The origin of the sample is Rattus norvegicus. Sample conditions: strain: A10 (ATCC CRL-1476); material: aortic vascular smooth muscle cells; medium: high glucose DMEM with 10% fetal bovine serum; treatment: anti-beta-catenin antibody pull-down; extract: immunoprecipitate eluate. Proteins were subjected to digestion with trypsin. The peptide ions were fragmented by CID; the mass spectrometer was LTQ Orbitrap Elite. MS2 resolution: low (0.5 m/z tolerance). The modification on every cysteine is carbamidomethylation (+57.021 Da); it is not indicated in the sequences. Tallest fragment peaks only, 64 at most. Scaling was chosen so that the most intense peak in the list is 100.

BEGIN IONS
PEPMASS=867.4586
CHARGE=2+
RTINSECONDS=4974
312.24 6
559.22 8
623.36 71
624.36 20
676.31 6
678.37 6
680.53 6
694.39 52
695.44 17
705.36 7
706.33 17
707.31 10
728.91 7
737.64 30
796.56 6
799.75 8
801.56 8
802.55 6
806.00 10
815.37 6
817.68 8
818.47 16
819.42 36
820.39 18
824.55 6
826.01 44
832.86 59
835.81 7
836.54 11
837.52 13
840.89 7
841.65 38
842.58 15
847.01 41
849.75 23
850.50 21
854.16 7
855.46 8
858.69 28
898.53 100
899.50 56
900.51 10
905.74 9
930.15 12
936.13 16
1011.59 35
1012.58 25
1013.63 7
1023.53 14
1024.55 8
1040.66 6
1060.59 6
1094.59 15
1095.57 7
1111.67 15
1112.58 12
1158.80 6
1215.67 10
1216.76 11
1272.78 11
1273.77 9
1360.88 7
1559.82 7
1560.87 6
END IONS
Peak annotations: y2 +HR 312.24, y5 +PTI 623.36, y6 +A 694.39, y7 +F 841.65, y8 +G 898.53, y9 +I 1011.59, y10 +F 1158.80, y11 +G 1215.67, y12 +G 1272.78, y13^2+ +S 680.53, y14^2+ +N 737.64, b8 836.54, b10 +GF 1040.66, b11 +A 1111.67, b15 1559.82, y7-NH3 824.55, b6-NH3 559.22, b7-H2O 705.36, b7-NH3 706.33, b8-H2O 818.47, b8-NH3 819.42, b10-NH3 1023.53, b11-NH3 1094.59, precursor-H2O^2+ 858.69, y5 iso1 624.36, y6 iso1 695.44, b8-NH3 iso1 820.39, y7 iso1 842.58, y8 iso1 899.50, y9 iso1 1012.58, b10-NH3 iso1 1024.55, b11-NH3 iso1 1095.57, b11 iso1 1112.58, y12 iso1 1273.77, b15 iso1 1560.87
Plausible peptides: {"FLNSGGFIGFAPTIHR": "very strong, 99%"}
PTMs: none | Precursor mass error: -1.3 ppm | Intensity explained: 66% | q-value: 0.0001 | Protein's organism: Rattus norvegicus | Observed mass: 1732.903 Da | Stretches of unproven order: F1-L2, P12-I14